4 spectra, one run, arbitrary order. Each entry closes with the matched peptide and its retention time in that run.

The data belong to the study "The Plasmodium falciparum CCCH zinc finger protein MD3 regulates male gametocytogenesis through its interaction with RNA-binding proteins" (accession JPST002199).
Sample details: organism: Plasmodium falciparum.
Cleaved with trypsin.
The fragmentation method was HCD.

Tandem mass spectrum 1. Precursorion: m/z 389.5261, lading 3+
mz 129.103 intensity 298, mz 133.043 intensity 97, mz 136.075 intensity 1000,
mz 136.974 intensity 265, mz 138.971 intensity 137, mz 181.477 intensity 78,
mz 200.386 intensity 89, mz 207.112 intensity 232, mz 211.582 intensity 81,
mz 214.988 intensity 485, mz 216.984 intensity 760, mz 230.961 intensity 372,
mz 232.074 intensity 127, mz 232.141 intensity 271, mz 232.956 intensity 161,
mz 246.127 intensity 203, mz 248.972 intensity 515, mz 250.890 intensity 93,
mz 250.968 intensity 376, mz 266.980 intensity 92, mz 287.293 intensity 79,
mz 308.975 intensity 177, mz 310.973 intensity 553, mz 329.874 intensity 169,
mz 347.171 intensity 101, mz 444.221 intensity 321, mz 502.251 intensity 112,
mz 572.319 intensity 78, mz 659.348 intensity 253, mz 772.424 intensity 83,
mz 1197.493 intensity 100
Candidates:
  YAC(cam)LSKPDGR, 99%
Fragment matches:
- 136.075: imm. Y
- 444.221: y4
- 232.141: y2
- 659.348: y6
- 207.112: a2
- 502.251: y9^2
- 347.171: y3
- 133.043: imm. C(cam)
- 772.424: y7
- 572.319: y5
RT (min): 16.2

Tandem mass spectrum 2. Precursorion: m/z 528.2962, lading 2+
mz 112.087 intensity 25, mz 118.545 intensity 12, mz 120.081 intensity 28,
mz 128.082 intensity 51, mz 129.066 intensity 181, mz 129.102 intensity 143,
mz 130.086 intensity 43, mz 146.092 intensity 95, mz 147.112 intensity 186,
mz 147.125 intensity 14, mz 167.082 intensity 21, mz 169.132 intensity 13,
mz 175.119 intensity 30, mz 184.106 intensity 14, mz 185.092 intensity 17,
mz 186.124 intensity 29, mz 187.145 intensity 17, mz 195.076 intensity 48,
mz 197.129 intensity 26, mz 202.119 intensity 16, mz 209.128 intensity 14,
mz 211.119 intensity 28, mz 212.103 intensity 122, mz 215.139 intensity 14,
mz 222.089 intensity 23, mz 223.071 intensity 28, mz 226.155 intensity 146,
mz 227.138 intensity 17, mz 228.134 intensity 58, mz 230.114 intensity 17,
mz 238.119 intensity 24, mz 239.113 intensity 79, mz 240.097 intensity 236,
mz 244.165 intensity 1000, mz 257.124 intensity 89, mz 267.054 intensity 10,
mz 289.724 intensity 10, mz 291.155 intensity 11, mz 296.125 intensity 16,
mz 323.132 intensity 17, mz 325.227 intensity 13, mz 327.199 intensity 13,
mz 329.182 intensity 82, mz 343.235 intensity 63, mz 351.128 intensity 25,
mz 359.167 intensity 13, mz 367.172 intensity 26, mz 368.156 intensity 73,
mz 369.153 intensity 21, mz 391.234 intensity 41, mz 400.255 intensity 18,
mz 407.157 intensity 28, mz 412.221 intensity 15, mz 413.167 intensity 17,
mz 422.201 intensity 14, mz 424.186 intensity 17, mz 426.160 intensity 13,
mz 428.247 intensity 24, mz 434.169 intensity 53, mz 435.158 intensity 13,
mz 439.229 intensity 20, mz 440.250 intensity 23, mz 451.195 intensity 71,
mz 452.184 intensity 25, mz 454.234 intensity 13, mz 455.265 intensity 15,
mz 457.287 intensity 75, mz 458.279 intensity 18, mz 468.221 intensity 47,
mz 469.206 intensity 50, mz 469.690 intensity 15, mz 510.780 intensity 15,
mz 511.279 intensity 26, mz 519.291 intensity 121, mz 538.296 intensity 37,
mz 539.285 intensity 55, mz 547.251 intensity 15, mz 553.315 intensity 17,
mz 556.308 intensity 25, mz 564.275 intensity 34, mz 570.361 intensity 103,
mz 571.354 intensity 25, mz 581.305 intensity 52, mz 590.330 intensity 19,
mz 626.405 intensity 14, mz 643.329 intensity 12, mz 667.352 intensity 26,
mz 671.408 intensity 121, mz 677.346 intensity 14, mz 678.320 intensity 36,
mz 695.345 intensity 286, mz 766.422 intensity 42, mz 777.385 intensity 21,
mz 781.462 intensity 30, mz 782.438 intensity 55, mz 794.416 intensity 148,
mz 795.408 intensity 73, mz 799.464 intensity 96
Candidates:
  QQQTLNVPK, 99%
Fragment matches:
- 244.165: y2
- 695.345: b6-H2O
- 240.097: b2-NH3
- 147.112: y1
- 794.416: b7-H2O
- 226.155: y2-H2O
- 129.102: y1-H2O
- 212.103: int. QT-H2O
- 671.408: y6
- 519.291: prec-H2O^2
- 570.361: y5
- 799.464: y7
- 257.124: b2
- 329.182: int. TLN
- 239.113: b2-H2O
- 368.156: b3-NH3
- 343.235: y3
- 228.134: int. LN
- 782.438: y7-NH3
- 581.305: b5-H2O
- 469.206: b4-NH3
- 468.221: b4-H2O
- 130.086: y1-NH3
- 391.234: y7-H2O^2
- 781.462: y7-H2O
- 367.172: b3-H2O
- 197.129: int. VP
- 428.247: int. TLNV
- 440.250: y4-NH3
- 187.145: int. TL-CO
- 230.114: int. QT
- 227.138: y2-NH3
- 202.119: int. QT-CO
- 455.265: y8-H2O^2
- 215.139: int. TL
- 327.199: y6-H2O^2
- 169.132: int. VP-CO
RT (min): 20.3

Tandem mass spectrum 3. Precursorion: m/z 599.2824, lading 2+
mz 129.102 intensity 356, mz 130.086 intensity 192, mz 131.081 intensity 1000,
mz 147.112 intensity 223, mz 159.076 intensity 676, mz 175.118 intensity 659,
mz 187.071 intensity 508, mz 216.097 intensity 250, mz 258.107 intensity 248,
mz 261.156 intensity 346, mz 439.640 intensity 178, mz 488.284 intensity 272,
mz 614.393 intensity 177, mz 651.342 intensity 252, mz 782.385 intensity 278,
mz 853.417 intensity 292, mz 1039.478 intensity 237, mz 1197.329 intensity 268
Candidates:
  SAGEAMYNINK, 99%
Fragment matches:
- 131.081: a2
- 159.076: b2
- 187.071: int. GE
- 129.102: y1-H2O
- 261.156: y2
- 853.417: y7
- 782.385: y6
- 488.284: y4
- 651.342: y5
- 216.097: b3
- 258.107: int. AGE
- 1039.478: y9
- 147.112: y1
- 130.086: y1-NH3
RT (min): 21.5

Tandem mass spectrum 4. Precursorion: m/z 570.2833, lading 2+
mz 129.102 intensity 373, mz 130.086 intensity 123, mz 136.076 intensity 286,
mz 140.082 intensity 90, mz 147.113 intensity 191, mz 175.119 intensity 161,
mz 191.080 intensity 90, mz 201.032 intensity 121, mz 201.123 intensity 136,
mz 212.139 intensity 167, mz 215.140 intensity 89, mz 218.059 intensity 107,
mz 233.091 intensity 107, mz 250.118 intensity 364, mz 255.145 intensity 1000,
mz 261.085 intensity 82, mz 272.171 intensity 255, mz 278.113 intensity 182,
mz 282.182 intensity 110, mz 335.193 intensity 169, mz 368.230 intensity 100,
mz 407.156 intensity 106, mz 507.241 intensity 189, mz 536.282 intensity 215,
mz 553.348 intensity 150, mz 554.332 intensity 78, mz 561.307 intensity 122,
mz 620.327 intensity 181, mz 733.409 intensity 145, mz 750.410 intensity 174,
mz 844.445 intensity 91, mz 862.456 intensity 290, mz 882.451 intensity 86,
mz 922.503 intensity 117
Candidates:
  NYELIGDTSK, 99%
Fragment matches:
- 129.102: y1-H2O
- 250.118: a2
- 862.456: y8
- 136.076: imm. Y
- 147.113: y1
- 507.241: y5
- 278.113: b2
- 620.327: y6
- 335.193: y3
- 733.409: y7
- 130.086: y1-NH3
- 407.156: b3
- 844.445: y8-H2O
- 261.085: b2-NH3
RT (min): 24.9